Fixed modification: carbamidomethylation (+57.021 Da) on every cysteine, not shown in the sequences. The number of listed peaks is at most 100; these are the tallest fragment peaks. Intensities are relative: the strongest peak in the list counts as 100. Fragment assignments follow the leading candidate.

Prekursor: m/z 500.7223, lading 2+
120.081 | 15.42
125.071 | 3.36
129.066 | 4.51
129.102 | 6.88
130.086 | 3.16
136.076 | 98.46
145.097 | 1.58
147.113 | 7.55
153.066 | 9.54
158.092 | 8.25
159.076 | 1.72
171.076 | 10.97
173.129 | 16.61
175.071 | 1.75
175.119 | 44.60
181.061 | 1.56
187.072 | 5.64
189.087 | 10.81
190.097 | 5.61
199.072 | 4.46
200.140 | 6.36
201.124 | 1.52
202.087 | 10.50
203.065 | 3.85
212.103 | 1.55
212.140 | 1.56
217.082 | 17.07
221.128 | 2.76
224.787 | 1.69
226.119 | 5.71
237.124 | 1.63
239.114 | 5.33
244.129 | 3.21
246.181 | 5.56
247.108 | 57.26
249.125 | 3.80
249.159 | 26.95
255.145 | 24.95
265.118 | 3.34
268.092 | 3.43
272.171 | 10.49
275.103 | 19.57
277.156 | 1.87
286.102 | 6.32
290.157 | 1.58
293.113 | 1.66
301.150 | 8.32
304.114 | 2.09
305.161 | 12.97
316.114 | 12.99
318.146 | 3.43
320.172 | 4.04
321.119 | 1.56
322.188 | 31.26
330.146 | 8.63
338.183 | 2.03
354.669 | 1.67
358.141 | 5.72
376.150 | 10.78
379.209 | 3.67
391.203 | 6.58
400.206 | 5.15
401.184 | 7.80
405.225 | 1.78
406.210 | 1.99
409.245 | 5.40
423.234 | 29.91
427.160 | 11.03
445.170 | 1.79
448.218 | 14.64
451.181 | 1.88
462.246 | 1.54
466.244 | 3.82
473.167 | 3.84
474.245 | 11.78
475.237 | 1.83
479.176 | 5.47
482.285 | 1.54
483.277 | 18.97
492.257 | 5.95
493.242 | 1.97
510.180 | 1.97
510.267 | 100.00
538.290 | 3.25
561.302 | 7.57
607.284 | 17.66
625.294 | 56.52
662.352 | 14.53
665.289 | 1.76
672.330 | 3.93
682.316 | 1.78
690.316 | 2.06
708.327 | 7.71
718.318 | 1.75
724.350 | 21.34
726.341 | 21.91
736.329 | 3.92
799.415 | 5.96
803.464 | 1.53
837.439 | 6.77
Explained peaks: F immonium = 120.081 | Y immonium = 136.076 | y1-NH3 = 158.092 | internal ST-H2O = 171.076 | internal DS-CO = 175.071 | y1 = 175.119 | internal ST = 189.087 | internal TD-H2O = 199.072 | internal DS = 203.065 | internal TD = 217.082 | internal TF-CO = 221.128 | internal YT-CO = 237.124 | a2 = 247.108 | internal TF = 249.125 | internal YT = 265.118 | b2 = 275.103 | internal TDS-H2O = 286.102 | internal TDS = 304.114 | y2-NH3 = 305.161 | y2 = 322.188 | y6-H2O^2+ = 354.669 | b3-H2O = 358.141 | b3 = 376.150 | y3-H2O = 405.225 | y3-NH3 = 406.210 | y3 = 423.234 | internal DSTF = 451.181 | b4-H2O = 473.167 | y4-H2O = 492.257 | y4-NH3 = 493.242 | y4 = 510.267 | y5-H2O = 607.284 | y5 = 625.294 | y6-H2O = 708.327 | y6 = 726.341
Peptide call: (pyro)-QYTDSTFR (high, 99%)
Monoisotopic mass: 999.4298 Da | Protein match: Ceruloplasmin (CP, P00450) | Species: Homo sapiens
Probably co-isolated: YLGEEYVK [z=2] - y1 = 147.113 | y2 = 246.181 | b2 = 277.156 | y3 = 409.245 | y4 = 538.290 | y6 = 724.350 | y7 = 837.439

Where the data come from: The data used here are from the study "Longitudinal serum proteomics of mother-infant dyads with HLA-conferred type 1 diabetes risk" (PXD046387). The origin of the sample is Homo sapiens. Sample conditions: material: serum; clinical group: HLA-conferred type 1 diabetes risk. Protein cleavage by trypsin. Measured on Q Exactive HF (HCD).